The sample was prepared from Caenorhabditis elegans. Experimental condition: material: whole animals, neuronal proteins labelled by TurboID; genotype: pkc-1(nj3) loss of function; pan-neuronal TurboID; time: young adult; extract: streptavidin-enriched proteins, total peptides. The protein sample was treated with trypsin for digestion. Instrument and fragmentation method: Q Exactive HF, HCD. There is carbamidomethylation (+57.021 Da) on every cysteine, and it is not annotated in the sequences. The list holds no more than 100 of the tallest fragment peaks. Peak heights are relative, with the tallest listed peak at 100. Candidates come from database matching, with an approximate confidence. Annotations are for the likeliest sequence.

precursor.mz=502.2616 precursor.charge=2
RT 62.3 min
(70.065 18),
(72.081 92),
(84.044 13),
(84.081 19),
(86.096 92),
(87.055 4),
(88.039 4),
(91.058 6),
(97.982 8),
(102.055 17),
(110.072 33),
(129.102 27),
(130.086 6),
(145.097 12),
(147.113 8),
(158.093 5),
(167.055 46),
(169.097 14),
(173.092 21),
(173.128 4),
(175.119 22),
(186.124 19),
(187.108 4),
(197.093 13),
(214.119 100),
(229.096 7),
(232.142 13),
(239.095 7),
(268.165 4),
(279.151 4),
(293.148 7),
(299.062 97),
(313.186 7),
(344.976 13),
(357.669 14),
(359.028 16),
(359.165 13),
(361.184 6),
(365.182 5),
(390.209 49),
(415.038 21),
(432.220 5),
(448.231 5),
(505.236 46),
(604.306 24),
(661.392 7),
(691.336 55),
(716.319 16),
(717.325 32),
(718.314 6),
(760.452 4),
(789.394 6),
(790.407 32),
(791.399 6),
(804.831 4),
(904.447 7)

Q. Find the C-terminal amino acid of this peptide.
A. Arginine, symbol R.

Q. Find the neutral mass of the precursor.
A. 1002.509 Da [(m/z − 1.00728) × 2].

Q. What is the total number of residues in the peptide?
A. Residues: 10.

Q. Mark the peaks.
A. 175.12: y1 +R, 390.21: y4 +SGA, 505.24: y5 +N[Deamidated], 604.31: y6 +V, 691.34: y7 +S, 790.41: y8 +V, 904.45: y9 +N, 214.12: b2 +VN, 313.19: b3 +V, 158.09: y1-NH3, 197.09: b2-NH3, 186.12: a2, 169.10: internal-VS-H2O, 187.11: internal-VS, 72.08: imm V, 87.06: imm N

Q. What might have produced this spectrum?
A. VNVSVN[Deamidated]SGAR
Match probability: 99%

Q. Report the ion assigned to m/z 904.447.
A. m/z 904.447 is identified as y9, representing the last 9 residues (NVSVNSGAR), charge 1+.

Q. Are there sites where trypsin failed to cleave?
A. Missed cleavages: none.

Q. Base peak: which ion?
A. m/z 214.119, ion b2, the first 2 residues (VN), charge 1+.